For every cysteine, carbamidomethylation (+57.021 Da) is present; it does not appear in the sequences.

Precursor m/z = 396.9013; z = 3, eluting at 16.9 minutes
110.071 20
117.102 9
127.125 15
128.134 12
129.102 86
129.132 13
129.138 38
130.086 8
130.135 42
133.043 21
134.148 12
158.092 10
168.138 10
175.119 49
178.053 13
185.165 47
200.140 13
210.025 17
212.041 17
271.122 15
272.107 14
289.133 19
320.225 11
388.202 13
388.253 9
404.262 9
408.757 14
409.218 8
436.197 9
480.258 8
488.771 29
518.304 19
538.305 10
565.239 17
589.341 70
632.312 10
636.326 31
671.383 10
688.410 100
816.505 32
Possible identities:
1. LVCKVANTKR | almost certain, 99%
Modifications: only the fixed ones | Molecular formula: C50H93N17O14S | Calculated monoisotopic mass: 1187.6809 Da | Error: +1.0 ppm | Explained intensity: 50% | Bond coverage: 8 of 9 | Organism: Mus musculus | Stretches of unproven order: T8-K9
Fragment assignments:
110.071 20 ?
117.102 9 ?
127.125 15 ?
128.134 12 ?
129.102 86 ?
129.132 13 ?
129.138 38 ?
130.086 8 ?
130.135 42 ?
133.043 21 imm(C(cam))
134.148 12 ?
158.092 10 y1-NH3
168.138 10 ?
175.119 49 y1
178.053 13 ?
185.165 47 a2
200.140 13 ?
210.025 17 ?
212.041 17 ?
271.122 15 ?
272.107 14 ?
289.133 19 int CK
320.225 11 ?
388.202 13 int VCK
388.253 9 ?
404.262 9 y3
408.757 14 y7²⁺
409.218 8 ?
436.197 9 ?
480.258 8 y8-NH3²⁺
488.771 29 y8²⁺
518.304 19 y4
538.305 10 y9²⁺
565.239 17 ?
589.341 70 y5
632.312 10 ?
636.326 31 ?
671.383 10 ?
688.410 100 y6
816.505 32 y7

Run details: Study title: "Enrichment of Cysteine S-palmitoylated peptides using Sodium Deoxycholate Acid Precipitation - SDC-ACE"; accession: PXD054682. Species in the dataset: Acyrthosiphon pisum and Mus musculus. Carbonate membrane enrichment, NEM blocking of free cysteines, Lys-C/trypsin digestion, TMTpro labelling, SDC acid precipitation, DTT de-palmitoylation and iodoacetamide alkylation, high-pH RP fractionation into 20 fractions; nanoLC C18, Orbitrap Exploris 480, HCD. The sample: material: tissue membrane protein fraction (pooled TMT mix of six tissues); tmt channels: kidney, heart, brain, liver, brown adipose tissue, white adipose tissue (2 replicates each), tissue mixture; extract: SDC-ACE enriched de-palmitoylated peptides; method: TMTpro labelling, high pH RP fractionation, Orbitrap Exploris 480, HCD; fraction: high pH fraction 02. For digestion, trypsin was used. These are HCD spectra.